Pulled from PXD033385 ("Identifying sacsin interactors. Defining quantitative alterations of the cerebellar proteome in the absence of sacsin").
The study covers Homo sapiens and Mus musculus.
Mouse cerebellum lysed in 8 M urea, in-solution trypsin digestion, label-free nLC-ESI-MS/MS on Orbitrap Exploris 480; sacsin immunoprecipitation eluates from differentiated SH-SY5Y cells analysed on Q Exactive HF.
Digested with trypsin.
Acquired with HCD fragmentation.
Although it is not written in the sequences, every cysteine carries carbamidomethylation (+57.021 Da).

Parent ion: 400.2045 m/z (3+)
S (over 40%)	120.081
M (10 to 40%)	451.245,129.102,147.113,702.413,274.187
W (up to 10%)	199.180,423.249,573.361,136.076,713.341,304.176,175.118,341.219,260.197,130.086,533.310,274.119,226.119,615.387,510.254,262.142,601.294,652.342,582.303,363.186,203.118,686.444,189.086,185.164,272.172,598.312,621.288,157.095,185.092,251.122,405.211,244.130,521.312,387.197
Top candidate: RFFFDVGS(-18.01)NK
Match confidence: leaning, 70%
Next best: RFFFD(-18.01)VGSNK [doubtful, 10%]
The peaks do not settle the modification site.
Observed mass: 1197.592 Da
Fragment annotation (best match): 120.081 [imm. F], 129.102 [y1-H2O], 130.086 [y1-NH3], 147.113 [y1], 157.095 [internal VG], 226.119 [internal VGS(-18.01)], 244.130 [y2-NH3], 304.176 [b2], 387.197 [y4], 423.249 [a3], 451.245 [b3], 598.312 [b4], 601.294 [y6], 713.341 [b5]